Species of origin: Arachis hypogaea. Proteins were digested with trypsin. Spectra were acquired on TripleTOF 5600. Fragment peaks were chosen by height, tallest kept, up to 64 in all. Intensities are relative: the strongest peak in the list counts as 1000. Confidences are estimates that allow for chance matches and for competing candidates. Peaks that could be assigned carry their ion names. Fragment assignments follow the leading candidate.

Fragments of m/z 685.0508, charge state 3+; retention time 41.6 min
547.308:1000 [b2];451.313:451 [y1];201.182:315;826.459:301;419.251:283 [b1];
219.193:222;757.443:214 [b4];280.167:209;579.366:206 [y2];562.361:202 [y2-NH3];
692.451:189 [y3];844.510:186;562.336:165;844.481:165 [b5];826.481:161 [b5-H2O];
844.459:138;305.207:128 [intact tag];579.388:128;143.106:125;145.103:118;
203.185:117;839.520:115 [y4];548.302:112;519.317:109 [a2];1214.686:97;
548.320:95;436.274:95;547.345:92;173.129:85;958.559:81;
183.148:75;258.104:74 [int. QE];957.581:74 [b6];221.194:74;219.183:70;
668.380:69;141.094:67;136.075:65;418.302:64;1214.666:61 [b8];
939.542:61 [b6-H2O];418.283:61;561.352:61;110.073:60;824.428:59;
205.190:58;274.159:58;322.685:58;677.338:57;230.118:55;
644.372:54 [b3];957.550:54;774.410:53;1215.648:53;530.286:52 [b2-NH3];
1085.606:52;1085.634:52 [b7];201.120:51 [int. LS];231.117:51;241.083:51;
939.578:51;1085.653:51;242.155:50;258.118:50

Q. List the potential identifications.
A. [iTRAQ8plex]-NQPLSIQEFLQK[iTRAQ8plex], very strong